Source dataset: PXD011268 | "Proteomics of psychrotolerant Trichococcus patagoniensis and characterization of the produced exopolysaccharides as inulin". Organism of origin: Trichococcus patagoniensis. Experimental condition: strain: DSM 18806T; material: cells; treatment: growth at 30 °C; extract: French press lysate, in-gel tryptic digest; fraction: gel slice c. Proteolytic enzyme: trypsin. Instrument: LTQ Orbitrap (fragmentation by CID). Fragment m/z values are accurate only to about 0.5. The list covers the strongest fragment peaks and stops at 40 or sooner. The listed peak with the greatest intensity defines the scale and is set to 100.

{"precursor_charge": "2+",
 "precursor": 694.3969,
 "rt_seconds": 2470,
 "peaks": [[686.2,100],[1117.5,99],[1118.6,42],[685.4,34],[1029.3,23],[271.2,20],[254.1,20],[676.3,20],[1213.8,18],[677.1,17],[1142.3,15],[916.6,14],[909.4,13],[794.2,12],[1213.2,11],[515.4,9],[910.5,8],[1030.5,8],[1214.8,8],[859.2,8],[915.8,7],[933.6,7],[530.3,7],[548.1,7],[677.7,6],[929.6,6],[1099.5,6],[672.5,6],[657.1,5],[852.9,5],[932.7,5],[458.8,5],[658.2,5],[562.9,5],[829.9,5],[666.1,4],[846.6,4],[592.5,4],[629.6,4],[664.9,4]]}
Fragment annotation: 254.1 b(2)-NH3; 271.2 b(2); 515.4 b(10)++; 676.3 y(6); 685.4 precursor-H2O++; 686.2 precursor-NH3++; 846.6 y(8); 859.2 b(8); 916.6 b(9) or y(9)-NH3; 933.6 y(9); 1029.3 b(10); 1030.5 b(10) iso1; 1099.5 y(11)-H2O; 1117.5 y(11); 1118.6 y(11) iso1; 1142.3 b(11); 1213.8 b(12); 1214.8 b(12) iso1
ID: NRPSSGLFGLLAR, firm, 99%
Modified residues: none; Matched intensity: 75%; Backbone bonds with an ion: 8 of 12; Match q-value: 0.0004; Source protein: Cell shape-determining protein MreB (mreB, A0A2T5IN65); Residues: 327-339; Taxon: Trichococcus patagoniensis